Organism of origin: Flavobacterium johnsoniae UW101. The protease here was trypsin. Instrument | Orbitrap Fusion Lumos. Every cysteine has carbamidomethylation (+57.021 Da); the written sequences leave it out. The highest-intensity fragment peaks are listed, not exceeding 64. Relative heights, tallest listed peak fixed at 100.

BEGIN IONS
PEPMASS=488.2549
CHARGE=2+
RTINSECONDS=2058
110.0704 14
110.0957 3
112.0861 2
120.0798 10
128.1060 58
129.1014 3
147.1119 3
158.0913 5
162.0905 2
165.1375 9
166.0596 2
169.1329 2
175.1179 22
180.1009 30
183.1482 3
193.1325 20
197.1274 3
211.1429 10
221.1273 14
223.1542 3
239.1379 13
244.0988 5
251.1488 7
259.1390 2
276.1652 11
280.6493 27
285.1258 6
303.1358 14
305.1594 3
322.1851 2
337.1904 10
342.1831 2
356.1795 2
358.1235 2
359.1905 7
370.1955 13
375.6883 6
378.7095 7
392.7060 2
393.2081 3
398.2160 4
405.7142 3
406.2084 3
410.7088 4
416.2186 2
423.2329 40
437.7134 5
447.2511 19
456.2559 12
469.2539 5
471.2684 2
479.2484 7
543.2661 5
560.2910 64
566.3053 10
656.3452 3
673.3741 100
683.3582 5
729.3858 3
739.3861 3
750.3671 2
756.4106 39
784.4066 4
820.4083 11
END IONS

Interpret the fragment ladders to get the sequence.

Neutral precursor mass: 974.495 Da, from m/z 488.2549 at charge 2+.

y ions read from the C-terminal end; the starting point is water plus a proton (19.018):
y1 175.1179: +156.1001 = R
y2 276.1652: +101.0473 = T
y3 423.2329: +147.0677 = F
y4 560.2910: +137.0581 = H
y5 673.3741: +113.0831 = L/I
y6 820.4083: +147.0342 = M(+15.99)
From: last y ion; to: whole peptide (MH+); difference: 155.09 = L/I with the terminal +42.01

b ions in order from the N-terminus, measured from a proton (1.007):
b? 303.1358: +302.1285 = an unread stretch
b? 416.2186: +113.0828 = L/I

[Acetyl]-LM[Oxidation]LHFTR is the matched peptide, and its calculated mass is 974.501 Da. Caveat: nothing in these steps tells L from I.

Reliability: 0.85
Fragment matches: 175.1179 (y1); 276.1652 (y2); 423.2329 (y3); 560.2910 (y4); 280.6493 (y4++); 673.3741 (y5); 337.1904 (y5++); 820.4083 (y6); 410.7088 (y6++); 303.1358 (b2); 416.2186 (b3); 158.0913 (y1-NH3); 259.1390 (y2-NH3); 406.2084 (y3-NH3); 543.2661 (y4-NH3); 656.3452 (y5-NH3); 756.4106 (y6-CH4SO); 378.7095 (y6-CH4SO++); 239.1379 (b2-CH4SO); 285.1258 (b2-H2O); 128.1060 (a1); 456.2559 (parent-CH4SO++); 479.2484 (parent-H2O++); 223.1542 (internal-LH-CO); 251.1488 (internal-LH); 398.2160 (internal-LHF); 110.0704 (immonium H); 112.0861 (immonium R-NH3); 120.0798 (immonium F)